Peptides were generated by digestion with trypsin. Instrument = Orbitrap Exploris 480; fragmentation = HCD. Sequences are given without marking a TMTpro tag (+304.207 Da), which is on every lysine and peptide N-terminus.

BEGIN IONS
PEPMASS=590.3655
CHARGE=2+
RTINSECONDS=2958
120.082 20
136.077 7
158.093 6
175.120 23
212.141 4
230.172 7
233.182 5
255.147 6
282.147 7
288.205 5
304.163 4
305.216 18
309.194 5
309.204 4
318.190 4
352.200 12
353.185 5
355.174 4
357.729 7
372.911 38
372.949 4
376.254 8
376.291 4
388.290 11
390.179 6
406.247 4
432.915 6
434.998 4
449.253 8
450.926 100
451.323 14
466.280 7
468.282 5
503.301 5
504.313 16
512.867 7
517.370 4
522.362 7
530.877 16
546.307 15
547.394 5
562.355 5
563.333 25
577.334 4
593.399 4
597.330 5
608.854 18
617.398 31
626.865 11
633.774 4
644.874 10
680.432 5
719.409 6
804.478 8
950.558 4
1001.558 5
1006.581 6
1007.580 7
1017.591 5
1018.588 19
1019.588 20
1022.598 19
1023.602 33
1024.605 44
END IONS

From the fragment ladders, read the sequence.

Given a precursor m/z of 590.3655 and a charge of 2+, the neutral mass equals 1178.716 Da.

The y series goes from the C-terminus, and its starting value is water plus a proton (19.018):
y1 175.120: +156.102 = R
y? 466.280: +291.160 = an open gap
y? 563.333: +97.053 = P
y? 804.478: +241.145 = a mass that would fit L/I + Q
Whole peptide (MH+) minus the last y ion: 375.25 = A with the terminal +304.21

b series, read from the N-terminus, beginning at a proton (1.007):
b1 376.254: +375.247 = A with the terminal +304.21
b? 504.313: +128.059 = a mass that would fit Q, or A + G
b? 617.398: +113.085 = L/I

These singly charged ions give only part of the sequence: A[128.059]LP[291.160]R. L = Leu or Ile.

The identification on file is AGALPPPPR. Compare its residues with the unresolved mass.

The gap of 128.059 is GA, calculated 128.059.
The gap of 291.160 is PPP, calculated 291.158.
Peptide mass: 1178.710 Da (calculated).

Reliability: 99%
Peak identities:
- 175.12: y1
- 466.28: y4
- 563.33: y5
- 804.48: y8
- 376.25: b1
- 504.31: b3
- 617.40: b4
- 158.09: y1-NH3
- 255.15: y2-NH3
- 352.20: y3-NH3
- 449.25: y4-NH3
- 546.31: y5-NH3
- 305.22: tag ion